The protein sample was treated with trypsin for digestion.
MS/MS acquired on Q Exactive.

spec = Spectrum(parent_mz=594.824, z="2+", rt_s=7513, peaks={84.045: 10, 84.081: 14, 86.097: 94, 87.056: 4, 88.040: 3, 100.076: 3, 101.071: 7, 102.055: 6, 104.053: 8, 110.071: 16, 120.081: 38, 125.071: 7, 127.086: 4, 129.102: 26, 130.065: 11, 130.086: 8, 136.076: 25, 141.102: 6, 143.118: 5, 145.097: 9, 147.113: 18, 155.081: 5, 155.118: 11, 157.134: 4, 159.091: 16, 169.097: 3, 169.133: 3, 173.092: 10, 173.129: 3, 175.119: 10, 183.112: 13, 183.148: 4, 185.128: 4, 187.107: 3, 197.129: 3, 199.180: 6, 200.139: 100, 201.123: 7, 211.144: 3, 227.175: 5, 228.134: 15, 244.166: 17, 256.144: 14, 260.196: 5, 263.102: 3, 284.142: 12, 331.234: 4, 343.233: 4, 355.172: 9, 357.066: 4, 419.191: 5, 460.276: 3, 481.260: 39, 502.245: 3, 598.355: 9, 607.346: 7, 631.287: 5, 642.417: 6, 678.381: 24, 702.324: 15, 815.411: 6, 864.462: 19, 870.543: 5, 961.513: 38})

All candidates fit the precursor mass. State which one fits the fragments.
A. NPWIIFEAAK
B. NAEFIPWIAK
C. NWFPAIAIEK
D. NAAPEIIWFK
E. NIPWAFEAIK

Which one? E, NIPWAFEAIK.

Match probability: 0.99
Fragment matches: 147.113 [y1]; 260.196 [y2]; 331.234 [y3]; 460.276 [y4]; 607.346 [y5]; 678.381 [y6]; 864.462 [y7]; 961.513 [y8]; 481.260 [y8^2]; 228.134 [b2]; 129.102 [y1-H2O]; 130.086 [y1-NH3]; 87.056 [a1]; 200.139 [a2]; 157.134 [internal-AI-CO]; 183.148 [internal-IP-CO]; 185.128 [internal-AI]; 211.144 [internal-IP]; 256.144 [internal-PW-CO]; 284.142 [internal-PW]; 419.191 [internal-AFEA]; 502.245 [internal-PWAF]; 631.287 [internal-PWAFE]; 702.324 [internal-PWAFEA]; 84.045 [Imm-E-H2O]; 84.081 [Imm-K-NH3]; 86.097 [Imm-L/I]; 102.055 [Imm-E]; 120.081 [Imm-F]; 159.091 [Imm-W]